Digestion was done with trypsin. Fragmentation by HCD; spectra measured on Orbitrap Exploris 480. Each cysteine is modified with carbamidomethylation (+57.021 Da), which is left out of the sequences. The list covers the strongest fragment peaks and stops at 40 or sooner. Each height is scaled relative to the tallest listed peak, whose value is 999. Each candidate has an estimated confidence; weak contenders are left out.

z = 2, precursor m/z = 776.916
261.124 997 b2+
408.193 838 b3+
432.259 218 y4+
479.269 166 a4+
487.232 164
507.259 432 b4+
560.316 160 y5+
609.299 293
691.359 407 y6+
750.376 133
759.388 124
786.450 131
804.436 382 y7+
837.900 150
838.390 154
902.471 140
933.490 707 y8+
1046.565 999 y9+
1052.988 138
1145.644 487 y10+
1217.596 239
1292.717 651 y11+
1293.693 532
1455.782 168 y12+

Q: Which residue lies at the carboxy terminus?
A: R, arginine.

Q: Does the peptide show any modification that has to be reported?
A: No, nothing to report.

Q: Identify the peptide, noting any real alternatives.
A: PYFVLELMQGSLR
Certainty: near certain
Other contenders: nothing close

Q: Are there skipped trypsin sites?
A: Zero missed sites.

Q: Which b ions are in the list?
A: b2, b3 and b4.

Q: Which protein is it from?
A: Serine-threonine protein kinase (MXAN_1088, Q1DDC5), residues 317 to 329.